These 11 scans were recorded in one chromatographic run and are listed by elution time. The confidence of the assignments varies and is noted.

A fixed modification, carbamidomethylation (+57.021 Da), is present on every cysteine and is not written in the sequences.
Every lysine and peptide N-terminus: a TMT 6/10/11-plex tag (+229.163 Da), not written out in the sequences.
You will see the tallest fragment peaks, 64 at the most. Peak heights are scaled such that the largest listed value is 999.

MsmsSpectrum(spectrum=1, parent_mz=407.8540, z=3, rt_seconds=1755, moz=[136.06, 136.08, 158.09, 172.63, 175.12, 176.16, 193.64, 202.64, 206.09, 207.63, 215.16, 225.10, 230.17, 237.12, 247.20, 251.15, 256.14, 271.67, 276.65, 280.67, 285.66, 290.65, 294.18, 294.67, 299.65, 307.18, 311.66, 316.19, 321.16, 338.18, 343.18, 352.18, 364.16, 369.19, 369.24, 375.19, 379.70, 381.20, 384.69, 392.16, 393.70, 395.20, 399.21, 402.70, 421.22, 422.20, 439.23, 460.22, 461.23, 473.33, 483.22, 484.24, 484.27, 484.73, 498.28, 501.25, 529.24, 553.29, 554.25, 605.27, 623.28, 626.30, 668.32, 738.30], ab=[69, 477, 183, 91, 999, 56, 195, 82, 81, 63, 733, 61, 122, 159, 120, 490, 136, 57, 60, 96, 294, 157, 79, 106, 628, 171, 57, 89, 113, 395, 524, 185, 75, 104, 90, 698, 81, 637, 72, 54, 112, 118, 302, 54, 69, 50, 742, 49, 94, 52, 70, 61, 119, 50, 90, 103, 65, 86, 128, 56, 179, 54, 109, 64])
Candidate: RDS(ph)DTYR
Match probability: 99%
Annotation:
- 136.08: imm Y
- 158.09: y1-NH3
- 175.12: y1
- 193.64: b1++
- 230.17: cleaved tag
- 251.15: b2++
- 285.66: b3-H3PO4++
- 321.16: y2-NH3
- 338.18: y2
- 343.18: b4-H3PO4++
- 375.19: prec-H3PO4+++
- 392.16: b4++
- 393.70: b5-H3PO4++
- 421.22: y3-H2O
- 422.20: y3-NH3
- 439.23: y3
- 484.27: b2-NH3
- 554.25: y4
- 623.28: y5-H3PO4
- 738.30: y6-H3PO4

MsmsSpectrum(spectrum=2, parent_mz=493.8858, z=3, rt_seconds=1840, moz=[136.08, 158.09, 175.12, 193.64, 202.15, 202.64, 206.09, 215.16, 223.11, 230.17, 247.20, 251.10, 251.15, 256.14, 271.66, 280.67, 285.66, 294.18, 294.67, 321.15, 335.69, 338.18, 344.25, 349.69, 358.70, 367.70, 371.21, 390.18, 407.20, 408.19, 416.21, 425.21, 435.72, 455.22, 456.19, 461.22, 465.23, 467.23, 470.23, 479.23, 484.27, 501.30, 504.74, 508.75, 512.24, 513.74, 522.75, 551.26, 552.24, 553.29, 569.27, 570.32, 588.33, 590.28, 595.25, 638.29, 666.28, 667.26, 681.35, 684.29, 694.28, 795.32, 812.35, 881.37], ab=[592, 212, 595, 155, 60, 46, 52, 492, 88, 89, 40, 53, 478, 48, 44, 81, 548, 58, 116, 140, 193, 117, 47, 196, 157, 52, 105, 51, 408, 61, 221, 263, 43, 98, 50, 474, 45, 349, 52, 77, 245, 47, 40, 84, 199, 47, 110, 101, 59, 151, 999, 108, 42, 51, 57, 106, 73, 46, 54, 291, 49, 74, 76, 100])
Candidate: RDS(ph)QDGSSYR
Match probability: 99%
Annotation:
- 136.08: imm Y
- 158.09: y1-NH3
- 175.12: y1
- 193.64: b1++
- 223.11: int SY-CO
- 230.17: cleaved tag
- 251.10: int SY
- 251.15: b2++
- 285.66: b3-H3PO4++
- 321.15: y2-NH3
- 338.18: y2
- 349.69: b4-H3PO4++
- 407.20: y3-H2O
- 408.19: y3-NH3
- 425.21: y3
- 435.72: b6-H3PO4++
- 456.19: b5++
- 461.22: prec-H3PO4+++
- 479.23: b7-H3PO4++
- 484.27: b2-NH3
- 501.30: b2
- 512.24: y4
- 522.75: b8-H3PO4++
- 551.26: y5-H2O
- 552.24: y5-NH3
- 569.27: y5
- 570.32: b3-H3PO4
- 666.28: y6-H2O
- 667.26: y6-NH3
- 684.29: y6
- 795.32: y7-NH3
- 812.35: y7
- 881.37: y8-H3PO4

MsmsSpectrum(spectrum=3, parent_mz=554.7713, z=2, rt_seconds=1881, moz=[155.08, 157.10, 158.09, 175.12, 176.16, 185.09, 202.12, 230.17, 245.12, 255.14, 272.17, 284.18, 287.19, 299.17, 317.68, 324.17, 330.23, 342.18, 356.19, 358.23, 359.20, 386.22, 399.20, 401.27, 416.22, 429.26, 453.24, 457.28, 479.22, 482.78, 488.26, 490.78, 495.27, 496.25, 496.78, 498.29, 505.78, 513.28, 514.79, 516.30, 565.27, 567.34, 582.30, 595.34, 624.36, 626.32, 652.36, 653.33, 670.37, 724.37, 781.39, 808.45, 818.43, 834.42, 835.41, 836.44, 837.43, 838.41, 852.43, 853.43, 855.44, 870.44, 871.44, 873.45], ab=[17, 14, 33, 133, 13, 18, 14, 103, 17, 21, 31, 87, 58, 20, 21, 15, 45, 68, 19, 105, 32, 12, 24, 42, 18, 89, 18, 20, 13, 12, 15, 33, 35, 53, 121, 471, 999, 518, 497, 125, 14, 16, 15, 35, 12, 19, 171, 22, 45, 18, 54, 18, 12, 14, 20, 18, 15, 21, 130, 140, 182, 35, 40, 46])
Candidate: GAAS(ph)PGPSR
Match probability: 90%
Annotation:
- 155.08: int PG
- 157.10: int PS-CO
- 158.09: y1-NH3
- 175.12: y1
- 185.09: int PS
- 230.17: cleaved tag
- 245.12: y2-NH3
- 287.19: b1
- 330.23: a2
- 342.18: y3-NH3
- 358.23: b2
- 359.20: y3
- 399.20: y4-NH3
- 401.27: a3
- 416.22: y4
- 429.26: b3
- 495.27: y5-H2O
- 496.25: y5-NH3
- 498.29: b4-H3PO4
- 505.78: prec-H3PO4++
- 513.28: y5
- 582.30: y6-H3PO4
- 595.34: b5-H3PO4
- 652.36: b6-H3PO4
- 653.33: y7-H3PO4
- 724.37: y8-H3PO4
- 836.44: b8-H3PO4

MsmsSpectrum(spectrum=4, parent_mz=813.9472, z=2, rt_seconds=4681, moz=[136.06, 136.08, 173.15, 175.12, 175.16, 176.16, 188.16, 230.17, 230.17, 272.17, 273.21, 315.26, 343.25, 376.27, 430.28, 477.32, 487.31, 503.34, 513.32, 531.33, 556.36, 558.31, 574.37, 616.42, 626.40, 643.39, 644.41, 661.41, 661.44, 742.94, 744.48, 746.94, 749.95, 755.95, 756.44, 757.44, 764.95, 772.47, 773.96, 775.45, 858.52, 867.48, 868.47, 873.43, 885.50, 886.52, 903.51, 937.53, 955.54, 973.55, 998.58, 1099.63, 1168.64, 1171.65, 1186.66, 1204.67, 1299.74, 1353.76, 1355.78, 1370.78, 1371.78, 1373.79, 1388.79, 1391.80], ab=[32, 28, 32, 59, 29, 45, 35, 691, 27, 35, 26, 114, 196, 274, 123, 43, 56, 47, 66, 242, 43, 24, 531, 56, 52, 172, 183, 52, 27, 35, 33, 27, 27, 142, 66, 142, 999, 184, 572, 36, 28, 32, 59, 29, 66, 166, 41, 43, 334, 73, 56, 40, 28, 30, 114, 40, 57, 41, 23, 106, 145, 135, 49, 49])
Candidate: LSTIQNS(ph)PTK
Match probability: 99%
Annotation:
- 230.17: cleaved tag
- 315.26: a1
- 343.25: b1
- 376.27: y1
- 430.28: b2
- 477.32: y2
- 503.34: a3
- 513.32: b3-H2O
- 531.33: b3
- 556.36: y3-H2O
- 574.37: y3
- 616.42: a4
- 626.40: b4-H2O
- 643.39: y4-H3PO4
- 644.41: b4
- 744.48: a5
- 757.44: y5-H3PO4
- 764.95: prec-H3PO4++
- 772.47: b5
- 858.52: a6
- 885.50: y6-H3PO4
- 886.52: b6
- 955.54: b7-H3PO4
- 998.58: y7-H3PO4
- 1099.63: y8-H3PO4
- 1186.66: y9-H3PO4

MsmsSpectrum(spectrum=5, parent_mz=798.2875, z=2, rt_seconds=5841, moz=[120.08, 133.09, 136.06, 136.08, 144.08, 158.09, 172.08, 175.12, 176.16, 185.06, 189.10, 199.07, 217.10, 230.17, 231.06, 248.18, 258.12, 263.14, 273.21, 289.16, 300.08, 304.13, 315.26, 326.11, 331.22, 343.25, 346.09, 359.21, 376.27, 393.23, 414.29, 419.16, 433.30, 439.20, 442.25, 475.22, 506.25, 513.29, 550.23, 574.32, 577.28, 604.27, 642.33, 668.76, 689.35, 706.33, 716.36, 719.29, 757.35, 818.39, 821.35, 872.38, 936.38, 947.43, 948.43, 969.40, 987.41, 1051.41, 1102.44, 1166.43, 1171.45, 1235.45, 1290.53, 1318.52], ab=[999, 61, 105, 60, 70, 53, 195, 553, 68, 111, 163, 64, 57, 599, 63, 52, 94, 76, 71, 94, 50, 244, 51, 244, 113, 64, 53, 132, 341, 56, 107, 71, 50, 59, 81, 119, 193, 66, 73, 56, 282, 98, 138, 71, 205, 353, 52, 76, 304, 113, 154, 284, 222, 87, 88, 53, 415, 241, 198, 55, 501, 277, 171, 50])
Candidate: EM(ox)AEDDDDS(ph)FP
Match probability: 99%
Annotation:
- 120.08: imm F
- 230.17: cleaved tag
- 263.14: y2
- 331.22: a1
- 346.09: int DDD
- 359.21: b1
- 442.25: b2-CH4SO
- 506.25: b2
- 513.29: b3-CH4SO
- 577.28: b3
- 642.33: b4-CH4SO
- 706.33: b4
- 757.35: b5-CH4SO
- 821.35: b5
- 872.38: b6-CH4SO
- 936.38: b6
- 987.41: b7-CH4SO
- 1051.41: b7
- 1102.44: b8-CH4SO
- 1166.43: b8
- 1235.45: b9-H3PO4

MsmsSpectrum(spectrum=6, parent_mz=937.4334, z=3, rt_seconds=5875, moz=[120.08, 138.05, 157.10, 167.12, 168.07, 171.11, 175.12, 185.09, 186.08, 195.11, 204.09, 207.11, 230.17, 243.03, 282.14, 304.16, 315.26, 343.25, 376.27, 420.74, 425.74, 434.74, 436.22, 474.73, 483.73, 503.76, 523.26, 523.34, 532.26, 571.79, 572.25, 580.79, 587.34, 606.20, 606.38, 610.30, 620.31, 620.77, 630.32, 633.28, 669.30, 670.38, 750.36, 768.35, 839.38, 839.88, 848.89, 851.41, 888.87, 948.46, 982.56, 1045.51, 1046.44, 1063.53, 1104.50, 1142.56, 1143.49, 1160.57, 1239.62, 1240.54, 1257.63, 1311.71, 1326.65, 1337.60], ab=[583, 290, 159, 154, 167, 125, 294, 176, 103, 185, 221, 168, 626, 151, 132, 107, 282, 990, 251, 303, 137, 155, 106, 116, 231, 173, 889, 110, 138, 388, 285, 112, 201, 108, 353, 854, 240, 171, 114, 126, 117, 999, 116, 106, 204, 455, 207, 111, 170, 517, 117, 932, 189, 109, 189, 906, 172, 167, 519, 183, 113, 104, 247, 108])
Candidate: IPM(ox)T(ph)PTSSFVSPPPPTAS(ph)PHSNR
Match probability: 98%
Annotation:
- 120.08: imm F
- 157.10: int SP-CO
- 167.12: int PP-CO
- 175.12: y1
- 185.09: int SP
- 195.11: int PP
- 230.17: cleaved tag
- 282.14: int SPP
- 315.26: a1
- 343.25: b1
- 474.73: y9-H3PO4++
- 523.26: y10-H3PO4++
- 523.34: b3-CH4SO
- 571.79: y11-H3PO4++
- 572.25: y10++
- 587.34: b3
- 610.30: y5
- 620.31: y12-H3PO4++
- 620.77: y11++
- 669.30: y12++
- 670.38: b4-H3PO4
- 750.36: y7-H3PO4
- 768.35: b4
- 851.41: y8-H3PO4
- 1045.51: y10-H3PO4
- 1046.44: y9
- 1142.56: y11-H3PO4
- 1143.49: y10
- 1239.62: y12-H3PO4
- 1240.54: y11
- 1326.65: y13-H3PO4
- 1337.60: y12

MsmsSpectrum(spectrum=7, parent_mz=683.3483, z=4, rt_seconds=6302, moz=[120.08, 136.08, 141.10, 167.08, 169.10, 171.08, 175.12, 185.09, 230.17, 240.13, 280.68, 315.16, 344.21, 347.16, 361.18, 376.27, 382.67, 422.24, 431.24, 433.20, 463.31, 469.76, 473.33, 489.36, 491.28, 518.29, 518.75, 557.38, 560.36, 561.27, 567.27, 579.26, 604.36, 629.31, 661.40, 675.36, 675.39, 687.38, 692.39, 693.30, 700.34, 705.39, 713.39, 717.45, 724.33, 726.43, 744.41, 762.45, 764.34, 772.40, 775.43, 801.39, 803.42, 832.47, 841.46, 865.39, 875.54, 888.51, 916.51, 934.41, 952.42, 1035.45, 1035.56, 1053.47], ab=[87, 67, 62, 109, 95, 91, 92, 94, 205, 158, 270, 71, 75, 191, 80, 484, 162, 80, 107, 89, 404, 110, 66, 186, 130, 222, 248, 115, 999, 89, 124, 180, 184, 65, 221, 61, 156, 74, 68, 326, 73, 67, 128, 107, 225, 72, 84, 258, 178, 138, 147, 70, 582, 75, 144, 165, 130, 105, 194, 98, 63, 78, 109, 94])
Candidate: DSM(ox)NATSTPAALS(ph)PSVLTTPSK
Match probability: 80%
Other possibilities: DSM(ox)NATSTPAALSPS(ph)VLTTPSK - 15%
Annotation (top candidate):
- 230.17: cleaved tag
- 240.13: int PAA
- 280.68: y3++
- 376.27: y1
- 463.31: y2
- 560.36: y3
- 579.26: b3
- 629.31: b4-CH4SO
- 661.40: y4
- 693.30: b4
- 700.34: b5-CH4SO
- 762.45: y5
- 764.34: b5
- 801.39: b6-CH4SO
- 865.39: b6
- 875.54: y6
- 934.41: b7-H2O
- 952.42: b7
- 1035.45: b8-H2O
- 1053.47: b8

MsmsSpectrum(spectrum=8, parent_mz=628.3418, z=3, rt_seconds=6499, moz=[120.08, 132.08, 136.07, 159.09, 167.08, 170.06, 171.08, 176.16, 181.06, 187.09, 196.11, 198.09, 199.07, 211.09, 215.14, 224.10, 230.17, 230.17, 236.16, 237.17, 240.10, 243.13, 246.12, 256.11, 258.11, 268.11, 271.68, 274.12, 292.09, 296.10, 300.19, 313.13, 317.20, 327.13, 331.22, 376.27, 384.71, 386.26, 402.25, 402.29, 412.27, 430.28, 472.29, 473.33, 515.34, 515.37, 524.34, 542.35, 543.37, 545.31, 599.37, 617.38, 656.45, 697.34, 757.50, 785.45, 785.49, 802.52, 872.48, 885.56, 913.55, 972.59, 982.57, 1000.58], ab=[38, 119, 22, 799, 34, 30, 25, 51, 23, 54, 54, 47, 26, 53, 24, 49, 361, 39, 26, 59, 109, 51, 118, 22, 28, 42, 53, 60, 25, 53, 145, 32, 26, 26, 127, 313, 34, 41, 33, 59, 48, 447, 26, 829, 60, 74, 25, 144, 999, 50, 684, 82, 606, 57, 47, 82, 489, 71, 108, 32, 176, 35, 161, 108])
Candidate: TVIIEQSWGS(ph)PK
Match probability: 99%
Annotation:
- 159.09: imm W
- 215.14: int IE-CO
- 230.17: cleaved tag
- 237.17: y2++
- 240.10: int EQ-H2O
- 243.13: int IE
- 246.12: int SW-CO
- 256.11: int SW-H2O
- 258.11: int EQ
- 271.68: y3-H3PO4++
- 274.12: int SW
- 300.19: y4-H3PO4++
- 331.22: b1
- 376.27: y1
- 402.29: a2
- 412.27: b2-H2O
- 430.28: b2
- 473.33: y2
- 515.37: a3
- 542.35: y3-H3PO4
- 543.37: b3
- 599.37: y4-H3PO4
- 656.45: b4
- 697.34: y4
- 757.50: a5
- 785.45: y5-H3PO4
- 785.49: b5
- 872.48: y6-H3PO4
- 885.56: a6
- 913.55: b6
- 972.59: a7
- 982.57: b7-H2O
- 1000.58: b7

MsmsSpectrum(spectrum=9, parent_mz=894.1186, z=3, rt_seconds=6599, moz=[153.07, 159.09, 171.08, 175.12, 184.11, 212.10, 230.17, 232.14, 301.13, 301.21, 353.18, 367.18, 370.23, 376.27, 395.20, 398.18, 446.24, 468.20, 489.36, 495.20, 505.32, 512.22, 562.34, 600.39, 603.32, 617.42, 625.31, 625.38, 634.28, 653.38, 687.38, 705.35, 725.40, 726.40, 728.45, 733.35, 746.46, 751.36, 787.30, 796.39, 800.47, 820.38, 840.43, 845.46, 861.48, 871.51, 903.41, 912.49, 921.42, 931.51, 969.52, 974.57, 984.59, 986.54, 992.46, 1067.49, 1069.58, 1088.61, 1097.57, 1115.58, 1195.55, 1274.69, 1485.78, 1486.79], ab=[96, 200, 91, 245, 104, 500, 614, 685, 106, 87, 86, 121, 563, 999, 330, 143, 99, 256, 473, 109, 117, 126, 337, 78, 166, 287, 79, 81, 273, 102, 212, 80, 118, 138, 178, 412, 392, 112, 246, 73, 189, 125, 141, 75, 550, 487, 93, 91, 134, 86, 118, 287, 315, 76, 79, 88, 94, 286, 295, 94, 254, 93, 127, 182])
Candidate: AS(ph)PSVSTAGQPNWNLDEQLK
Match probability: 99%
Annotation:
- 159.09: imm W
- 184.11: int PN-CO
- 212.10: int PN
- 230.17: cleaved tag
- 301.13: int NW
- 301.21: b1
- 370.23: b2-H3PO4
- 376.27: y1
- 398.18: int PNW
- 468.20: b2
- 489.36: y2
- 512.22: int PNWN
- 600.39: y3-NH3
- 617.42: y3
- 625.31: int PNWNL
- 634.28: b4-H2O
- 653.38: b5-H3PO4
- 728.45: y4-H2O
- 733.35: b5-H2O
- 746.46: y4
- 751.36: b5
- 820.38: b6-H2O
- 861.48: y5
- 912.49: b8-H3PO4
- 921.42: b7-H2O
- 969.52: b9-H3PO4
- 974.57: y6
- 992.46: b8-H2O
- 1067.49: b9
- 1088.61: y7
- 1097.57: b10-H3PO4
- 1195.55: b10
- 1274.69: y8
- 1485.78: y10
- 1486.79: y10 iso1

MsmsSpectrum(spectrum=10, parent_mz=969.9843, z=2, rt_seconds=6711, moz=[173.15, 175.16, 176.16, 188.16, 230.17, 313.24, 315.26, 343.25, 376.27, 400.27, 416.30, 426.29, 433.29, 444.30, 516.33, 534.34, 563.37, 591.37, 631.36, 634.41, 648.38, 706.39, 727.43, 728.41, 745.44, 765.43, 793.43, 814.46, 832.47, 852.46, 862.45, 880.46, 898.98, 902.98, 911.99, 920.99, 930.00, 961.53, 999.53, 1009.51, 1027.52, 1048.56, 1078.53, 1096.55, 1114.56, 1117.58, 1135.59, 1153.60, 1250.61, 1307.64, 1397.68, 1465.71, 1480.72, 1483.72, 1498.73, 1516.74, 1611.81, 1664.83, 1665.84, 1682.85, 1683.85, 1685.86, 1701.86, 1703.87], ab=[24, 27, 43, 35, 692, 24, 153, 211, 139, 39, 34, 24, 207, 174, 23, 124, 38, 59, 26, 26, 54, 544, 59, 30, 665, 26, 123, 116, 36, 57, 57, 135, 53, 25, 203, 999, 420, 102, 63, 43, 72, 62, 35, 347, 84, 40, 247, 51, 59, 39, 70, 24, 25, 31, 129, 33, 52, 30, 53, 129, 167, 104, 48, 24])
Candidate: LTFDSSFS(ph)PNTGK
Match probability: 99%
Annotation:
- 230.17: cleaved tag
- 315.26: a1
- 343.25: b1
- 376.27: y1
- 416.30: a2
- 426.29: b2-H2O
- 433.29: y2
- 444.30: b2
- 516.33: y3-H2O
- 534.34: y3
- 563.37: a3
- 591.37: b3
- 631.36: y4-NH3
- 648.38: y4
- 706.39: b4
- 727.43: y5-H2O
- 728.41: y5-NH3
- 745.44: y5
- 765.43: a5
- 793.43: b5
- 814.46: y6-H3PO4
- 852.46: a6
- 862.45: b6-H2O
- 880.46: b6
- 920.99: prec-H3PO4++
- 961.53: y7-H3PO4
- 999.53: a7
- 1009.51: b7-H2O
- 1027.52: b7
- 1048.56: y8-H3PO4
- 1096.55: b8-H3PO4
- 1135.59: y9-H3PO4
- 1250.61: y10-H3PO4
- 1307.64: b10-H3PO4
- 1397.68: y11-H3PO4
- 1465.71: b12-H3PO4
- 1498.73: y12-H3PO4

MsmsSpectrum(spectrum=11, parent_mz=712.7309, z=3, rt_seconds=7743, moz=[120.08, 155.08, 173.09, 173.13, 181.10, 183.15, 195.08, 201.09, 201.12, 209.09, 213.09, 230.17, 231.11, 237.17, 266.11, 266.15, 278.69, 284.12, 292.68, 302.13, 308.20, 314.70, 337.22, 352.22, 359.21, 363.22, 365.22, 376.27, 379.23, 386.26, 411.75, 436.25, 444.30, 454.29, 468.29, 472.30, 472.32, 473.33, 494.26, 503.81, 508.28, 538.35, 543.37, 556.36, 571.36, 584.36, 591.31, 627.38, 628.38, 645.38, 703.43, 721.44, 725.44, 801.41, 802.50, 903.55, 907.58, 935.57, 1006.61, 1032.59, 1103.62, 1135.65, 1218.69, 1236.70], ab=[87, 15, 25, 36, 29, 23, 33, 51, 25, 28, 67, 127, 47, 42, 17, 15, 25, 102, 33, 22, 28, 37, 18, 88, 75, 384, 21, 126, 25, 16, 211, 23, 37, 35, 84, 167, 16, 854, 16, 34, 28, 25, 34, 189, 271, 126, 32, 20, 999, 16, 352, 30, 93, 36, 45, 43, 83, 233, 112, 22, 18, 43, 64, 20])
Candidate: ELVGPPLAETVFT(ph)PK
Match probability: 99%
Annotation:
- 120.08: imm F
- 155.08: int GP
- 173.09: int AE-CO
- 173.13: int TV-CO
- 201.09: int AE
- 201.12: int TV
- 230.17: cleaved tag
- 237.17: y2++
- 278.69: y3-H3PO4++
- 284.12: int AET-H2O
- 302.13: int AET
- 308.20: int PPL
- 352.22: y4-H3PO4++
- 359.21: b1
- 365.22: int GPPL
- 376.27: y1
- 379.23: int PPLA
- 444.30: a2
- 472.30: b2
- 473.33: y2
- 508.28: int PPLAE
- 543.37: a3
- 556.36: y3-H3PO4
- 571.36: b3
- 628.38: b4
- 703.43: y4-H3PO4
- 725.44: b5
- 801.41: y4
- 802.50: y5-H3PO4
- 903.55: y6-H3PO4
- 907.58: a7
- 935.57: b7
- 1006.61: b8
- 1032.59: y7-H3PO4
- 1103.62: y8-H3PO4
- 1135.65: b9
- 1218.69: b10-H2O
- 1236.70: b10

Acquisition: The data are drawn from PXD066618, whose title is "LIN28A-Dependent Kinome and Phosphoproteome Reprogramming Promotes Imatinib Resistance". Material from Homo sapiens was analysed. The study compares the proteome and phosphoproteome of the K562 chronic myeloid leukemia cell line with an imatinib-resistant derivative (ImR), cultured with or without imatinib, to find mediators of tyrosine kinase inhibitor resistance. Further TMT plexes compare ImR cells with LIN28A shRNA knockdown against scrambled control, and K562 cells overexpressing LIN28A against empty vector. Each run is a high-pH fraction of one multiplexed TMT-11plex pool, so conditions are mixed within each run. The digesting enzyme was trypsin. For these measurements the instrument was Q Exactive Plus and fragmentation was done by HCD.